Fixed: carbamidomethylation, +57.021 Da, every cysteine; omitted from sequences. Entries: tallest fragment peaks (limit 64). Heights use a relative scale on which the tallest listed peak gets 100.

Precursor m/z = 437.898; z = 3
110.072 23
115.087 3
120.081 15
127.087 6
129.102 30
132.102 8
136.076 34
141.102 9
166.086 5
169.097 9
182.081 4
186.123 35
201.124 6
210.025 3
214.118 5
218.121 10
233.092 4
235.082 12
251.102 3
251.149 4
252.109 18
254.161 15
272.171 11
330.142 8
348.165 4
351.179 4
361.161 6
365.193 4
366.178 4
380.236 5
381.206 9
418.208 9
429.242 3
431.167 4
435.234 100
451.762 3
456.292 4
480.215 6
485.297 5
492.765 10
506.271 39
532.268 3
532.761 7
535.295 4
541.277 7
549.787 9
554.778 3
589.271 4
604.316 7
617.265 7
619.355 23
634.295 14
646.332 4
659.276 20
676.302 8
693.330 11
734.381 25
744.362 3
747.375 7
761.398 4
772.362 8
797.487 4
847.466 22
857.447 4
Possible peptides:
1) NVNHLDIAPRY (confident)
Mods: none; Formula: C58H90N18O17; Calculated mass: 1310.6731 Da; Cleavages seen: 8 of 10; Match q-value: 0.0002; Precursor neutral mass: 1310.672 Da; Order not fixed by the main ion series: N1-V2, P9-R10
Assignments: 110.072 -> immonium H, 136.076 -> immonium Y, 141.102 -> int. AP-CO, 169.097 -> int. AP, 182.081 -> y1, 186.123 -> a2, 214.118 -> b2, 218.121 -> y3++, 251.149 -> int. HL, 252.109 -> int. NH, 254.161 -> int. PR, 351.179 -> int. VNH, 365.193 -> int. NHL, 366.178 -> int. HLD, 418.208 -> y3-NH3, 435.234 -> y3, 492.765 -> y8++, 506.271 -> y4, 541.277 -> y9-NH3++, 549.787 -> y9++, 619.355 -> y5, 676.302 -> b6-NH3, 693.330 -> b6, 734.381 -> y6, 847.466 -> y7

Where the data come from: Organism of origin: Homo sapiens. Sample conditions: material: prefrontal cortex, sarkosyl-insoluble filament extract; clinical group: FTLD-TDP type C; extract: sarkosyl-insoluble, chymotrypsin digest; fraction: 3. Protease for the digest: chymotrypsin. How were the spectra acquired? On Q Exactive Plus, using HCD.